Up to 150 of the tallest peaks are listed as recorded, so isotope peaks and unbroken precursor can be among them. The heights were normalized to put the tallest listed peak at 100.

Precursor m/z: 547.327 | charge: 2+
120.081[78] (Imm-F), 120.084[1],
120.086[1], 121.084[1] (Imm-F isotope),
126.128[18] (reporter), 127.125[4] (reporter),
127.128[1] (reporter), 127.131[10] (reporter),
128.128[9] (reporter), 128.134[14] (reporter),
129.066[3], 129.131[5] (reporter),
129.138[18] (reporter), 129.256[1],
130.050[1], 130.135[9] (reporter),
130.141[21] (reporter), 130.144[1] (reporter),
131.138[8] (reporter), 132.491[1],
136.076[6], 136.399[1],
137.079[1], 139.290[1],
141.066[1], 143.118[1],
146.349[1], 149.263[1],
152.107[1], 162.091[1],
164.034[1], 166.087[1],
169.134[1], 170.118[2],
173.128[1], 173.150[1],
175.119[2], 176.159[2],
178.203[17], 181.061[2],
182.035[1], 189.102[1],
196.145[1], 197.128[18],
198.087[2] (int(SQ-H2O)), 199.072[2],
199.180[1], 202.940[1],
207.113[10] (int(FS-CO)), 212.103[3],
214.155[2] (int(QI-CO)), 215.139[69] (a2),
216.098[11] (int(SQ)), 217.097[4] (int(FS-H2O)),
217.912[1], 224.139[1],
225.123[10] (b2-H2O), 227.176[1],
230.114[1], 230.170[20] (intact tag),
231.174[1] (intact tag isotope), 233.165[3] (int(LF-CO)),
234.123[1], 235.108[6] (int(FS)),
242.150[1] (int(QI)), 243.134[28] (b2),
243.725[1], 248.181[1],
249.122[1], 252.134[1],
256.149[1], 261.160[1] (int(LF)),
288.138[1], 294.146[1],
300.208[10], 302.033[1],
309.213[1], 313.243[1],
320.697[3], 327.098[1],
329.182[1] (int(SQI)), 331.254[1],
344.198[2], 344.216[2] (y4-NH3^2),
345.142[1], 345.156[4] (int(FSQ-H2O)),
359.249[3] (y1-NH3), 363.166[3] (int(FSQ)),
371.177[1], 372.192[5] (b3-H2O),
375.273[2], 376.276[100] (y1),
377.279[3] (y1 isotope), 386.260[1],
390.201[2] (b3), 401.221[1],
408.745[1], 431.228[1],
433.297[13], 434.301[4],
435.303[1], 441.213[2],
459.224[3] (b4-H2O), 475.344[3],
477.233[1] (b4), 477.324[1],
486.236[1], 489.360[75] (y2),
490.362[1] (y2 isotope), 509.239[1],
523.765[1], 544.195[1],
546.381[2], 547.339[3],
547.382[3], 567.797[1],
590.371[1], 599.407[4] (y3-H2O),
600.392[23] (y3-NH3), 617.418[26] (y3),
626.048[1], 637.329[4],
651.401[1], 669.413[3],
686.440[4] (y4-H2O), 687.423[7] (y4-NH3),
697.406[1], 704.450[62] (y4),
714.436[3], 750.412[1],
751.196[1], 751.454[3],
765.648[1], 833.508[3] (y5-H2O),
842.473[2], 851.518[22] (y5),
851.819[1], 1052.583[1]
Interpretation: ELFSQIK[TMT6plex] [98%]
Molecular formula: C48[13C]4H85N10[15N]O14
Matched intensity: 80%
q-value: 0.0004

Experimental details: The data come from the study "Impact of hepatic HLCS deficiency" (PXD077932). Taxon: Mus musculus. Conditions of this sample: run type: fraction series; material: liver; genotype: Hlcs floxed; time: 24 h fasted; tmt mix: eGFP-injected control and iCre-injected Hlcs liver knockout; fraction: 13. Cleaved with trypsin. MS instrument: Orbitrap Fusion Lumos | fragmentation: HCD.